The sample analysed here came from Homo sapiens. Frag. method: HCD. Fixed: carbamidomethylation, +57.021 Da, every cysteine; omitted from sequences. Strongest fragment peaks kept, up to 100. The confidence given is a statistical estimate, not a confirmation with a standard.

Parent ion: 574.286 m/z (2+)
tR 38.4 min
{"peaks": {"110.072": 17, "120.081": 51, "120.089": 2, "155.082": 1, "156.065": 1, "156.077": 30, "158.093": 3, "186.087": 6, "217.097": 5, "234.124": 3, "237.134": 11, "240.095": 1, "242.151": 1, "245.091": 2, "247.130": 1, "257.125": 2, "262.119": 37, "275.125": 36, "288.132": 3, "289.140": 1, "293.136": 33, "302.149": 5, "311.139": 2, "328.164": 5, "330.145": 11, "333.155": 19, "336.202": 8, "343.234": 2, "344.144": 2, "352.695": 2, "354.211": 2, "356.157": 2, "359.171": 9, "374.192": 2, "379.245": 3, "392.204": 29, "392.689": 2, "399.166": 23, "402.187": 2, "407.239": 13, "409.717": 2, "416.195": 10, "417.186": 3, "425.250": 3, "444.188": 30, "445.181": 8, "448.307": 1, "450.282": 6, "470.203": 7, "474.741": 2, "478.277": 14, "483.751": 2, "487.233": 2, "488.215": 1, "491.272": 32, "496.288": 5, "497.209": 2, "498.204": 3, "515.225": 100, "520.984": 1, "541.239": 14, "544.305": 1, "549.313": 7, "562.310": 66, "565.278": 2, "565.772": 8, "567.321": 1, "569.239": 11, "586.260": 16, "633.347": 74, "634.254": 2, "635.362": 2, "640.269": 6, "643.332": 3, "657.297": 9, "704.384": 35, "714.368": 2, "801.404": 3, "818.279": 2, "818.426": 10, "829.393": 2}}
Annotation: {"156.077": "y1", "293.136": "y2", "392.204": "y3", "491.272": "y4", "562.310": "y5", "633.347": "y6", "704.384": "y7", "352.695": "y7^2+", "818.426": "y8", "409.717": "y8^2+", "330.145": "b3", "444.188": "b4", "515.225": "b5", "586.260": "b6", "657.297": "b7", "275.125": "y2-H2O", "374.192": "y3-H2O", "801.404": "y8-NH3", "474.741": "y9-NH3^2+", "497.209": "b5-H2O", "498.204": "b5-NH3", "569.239": "b6-NH3", "640.269": "b7-NH3", "155.082": "a2", "302.149": "a3", "416.195": "a4", "487.233": "a5", "565.278": "precursor-H2O^2+", "565.772": "precursor-NH3^2+", "158.093": "int(NA-CO)", "186.087": "int(NA)", "234.124": "int(FN-CO)", "237.134": "int(VH)", "242.151": "int(AAV)", "257.125": "int(NAA)", "262.119": "int(FN)", "328.164": "int(NAAA)", "333.155": "int(AFN)", "336.202": "int(VVH)", "407.239": "int(AVVH)", "110.072": "H immonium", "120.081": "F immonium"}
Rank 1: [-17.0265]-QAFNAAAVVHH 99%
PTMs: cyclisation to pyroglutamate on the N-terminus
Molecular formula: C52H74N16O14
From protein: Calcium/calmodulin-dependent protein kinase type 1G (CAMK1G, Q96NX5)
Location: 306-316
Observed mass: 1146.557 Da